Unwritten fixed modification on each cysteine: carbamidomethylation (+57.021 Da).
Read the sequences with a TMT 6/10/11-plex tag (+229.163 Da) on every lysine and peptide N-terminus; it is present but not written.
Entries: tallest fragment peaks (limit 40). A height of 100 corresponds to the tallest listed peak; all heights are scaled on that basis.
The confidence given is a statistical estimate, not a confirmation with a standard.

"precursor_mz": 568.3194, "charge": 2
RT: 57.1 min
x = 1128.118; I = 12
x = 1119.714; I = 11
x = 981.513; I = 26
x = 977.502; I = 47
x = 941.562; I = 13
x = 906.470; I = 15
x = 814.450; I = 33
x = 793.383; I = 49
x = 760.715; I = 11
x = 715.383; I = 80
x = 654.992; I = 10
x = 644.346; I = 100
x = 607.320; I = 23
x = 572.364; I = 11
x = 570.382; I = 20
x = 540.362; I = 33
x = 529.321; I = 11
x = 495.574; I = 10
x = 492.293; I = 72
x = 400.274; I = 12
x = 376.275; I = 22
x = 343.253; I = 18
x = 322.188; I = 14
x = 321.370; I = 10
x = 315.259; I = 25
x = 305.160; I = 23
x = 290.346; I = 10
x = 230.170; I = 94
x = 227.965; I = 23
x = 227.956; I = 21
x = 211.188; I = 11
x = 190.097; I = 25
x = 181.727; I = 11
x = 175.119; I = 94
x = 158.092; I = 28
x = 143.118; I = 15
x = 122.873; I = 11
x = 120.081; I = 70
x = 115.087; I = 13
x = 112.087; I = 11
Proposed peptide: IGEDAVFR
ID confidence: 0.99
Other contenders: none found
Bond coverage: 7 of 7
Neutral mass: 1134.624 Da
Peak identities:
x = 1128.118; I = 12; ion = ?
x = 1119.714; I = 11; ion = ?
x = 981.513; I = 26; ion = ?
x = 977.502; I = 47; ion = ?
x = 941.562; I = 13; ion = ?
x = 906.470; I = 15; ion = ?
x = 814.450; I = 33; ion = b6
x = 793.383; I = 49; ion = y7
x = 760.715; I = 11; ion = ?
x = 715.383; I = 80; ion = b5
x = 654.992; I = 10; ion = ?
x = 644.346; I = 100; ion = b4
x = 607.320; I = 23; ion = y5
x = 572.364; I = 11; ion = ?
x = 570.382; I = 20; ion = ?
x = 540.362; I = 33; ion = ?
x = 529.321; I = 11; ion = b3
x = 495.574; I = 10; ion = ?
x = 492.293; I = 72; ion = y4
x = 400.274; I = 12; ion = b2
x = 376.275; I = 22; ion = ?
x = 343.253; I = 18; ion = b1
x = 322.188; I = 14; ion = y2
x = 321.370; I = 10; ion = ?
x = 315.259; I = 25; ion = a1
x = 305.160; I = 23; ion = y2-17
x = 290.346; I = 10; ion = ?
x = 230.170; I = 94; ion = cleaved tag
x = 227.965; I = 23; ion = ?
x = 227.956; I = 21; ion = ?
x = 211.188; I = 11; ion = ?
x = 190.097; I = 25; ion = ?
x = 181.727; I = 11; ion = ?
x = 175.119; I = 94; ion = y1
x = 158.092; I = 28; ion = y1-17
x = 143.118; I = 15; ion = ?
x = 122.873; I = 11; ion = ?
x = 120.081; I = 70; ion = imm. F
x = 115.087; I = 13; ion = ?
x = 112.087; I = 11; ion = imm. R-17

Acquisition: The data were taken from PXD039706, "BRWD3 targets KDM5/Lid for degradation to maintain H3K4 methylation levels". The sample was prepared from Drosophila melanogaster. Proteolytic enzyme: trypsin. Recorded with HCD fragmentation (instrument: Orbitrap Fusion).